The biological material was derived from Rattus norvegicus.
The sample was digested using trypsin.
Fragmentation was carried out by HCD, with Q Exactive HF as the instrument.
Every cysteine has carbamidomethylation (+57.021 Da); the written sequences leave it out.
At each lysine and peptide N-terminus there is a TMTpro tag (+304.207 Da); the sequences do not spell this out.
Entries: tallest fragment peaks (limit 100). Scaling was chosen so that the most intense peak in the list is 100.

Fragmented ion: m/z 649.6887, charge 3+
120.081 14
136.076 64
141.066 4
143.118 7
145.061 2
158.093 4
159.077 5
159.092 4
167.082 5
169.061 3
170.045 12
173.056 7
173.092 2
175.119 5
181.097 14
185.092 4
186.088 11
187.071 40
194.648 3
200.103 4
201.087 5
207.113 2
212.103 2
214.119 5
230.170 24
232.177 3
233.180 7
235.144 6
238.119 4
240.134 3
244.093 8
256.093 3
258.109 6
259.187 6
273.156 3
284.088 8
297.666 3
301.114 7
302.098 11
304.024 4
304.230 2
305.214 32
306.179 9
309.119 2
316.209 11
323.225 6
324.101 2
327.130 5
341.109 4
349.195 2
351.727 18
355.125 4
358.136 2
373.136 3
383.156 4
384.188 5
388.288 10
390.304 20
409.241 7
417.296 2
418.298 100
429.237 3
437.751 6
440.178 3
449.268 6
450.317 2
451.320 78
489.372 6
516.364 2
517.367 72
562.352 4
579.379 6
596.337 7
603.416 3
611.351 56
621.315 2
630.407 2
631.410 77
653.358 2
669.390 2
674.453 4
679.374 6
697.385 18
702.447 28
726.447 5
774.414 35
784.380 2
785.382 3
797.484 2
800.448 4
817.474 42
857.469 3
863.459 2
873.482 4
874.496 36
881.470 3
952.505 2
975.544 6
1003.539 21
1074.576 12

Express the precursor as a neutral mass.
The neutral mass is 1946.044 Da, from (m/z − 1.00728) × 3.

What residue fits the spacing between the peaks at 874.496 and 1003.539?
The gap equals 129.043 and corresponds to glutamate (E), which has a residue mass of 129.043.

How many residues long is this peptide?
12 residues.

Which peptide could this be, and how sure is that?
LVNAN[Deamidated]GEAVYCK
Conf.: 99%
Alternatives: nothing close

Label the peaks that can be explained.
| m/z | ion |
|---|---|
| 418.30 | b1 |
| 451.32 | y1 |
| 631.41 | b3 |
| 517.37 | b2 |
| 136.08 | Y immonium |
| 611.35 | y2 |
| 817.47 | b5 |
| 187.07 | int AN[Deamidated] |
| 874.50 | b6 |
| 774.41 | y3 |
| 305.21 | intact tag |
| 702.45 | b4 |
| 1003.54 | b7 |
| 390.30 | a1 |
| 1074.58 | b8 |
| 186.09 | int NA |
| 302.10 | int N[Deamidated]GE |
| 306.18 | y2^2+ |
| 244.09 | int AN[Deamidated]G |
| 284.09 | int N[Deamidated]GE-H2O |
| 173.06 | int N[Deamidated]G |
| 301.11 | int NAN[Deamidated] |
| 975.54 | a7 |
| 258.11 | int GEA |
| 489.37 | a2 |
| 201.09 | int EA |
| 214.12 | int VN |
| 159.08 | int AN[Deamidated]-CO |
| 158.09 | int NA-CO |
| 873.48 | y4 |
| 800.45 | b5-NH3 |
| 674.45 | a4 |
| 603.42 | a3 |
| 373.14 | int AN[Deamidated]GE |
| 857.47 | b6-NH3 |
| 297.67 | y2-NH3^2+ |
| 324.10 | int YC |
| 358.14 | int NAN[Deamidated]G |
| 173.09 | int EA-CO |
| 145.06 | int N[Deamidated]G-CO |

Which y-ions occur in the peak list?
y1, y2, y3 and y4.

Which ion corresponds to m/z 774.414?
The peak at m/z 774.414 is the ion y3, which here means the last 3 residues (YCK), charge 1+.

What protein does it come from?
Catalase (Cat, P04762), residues 222 to 233; it is shared, with other genes numbering 1.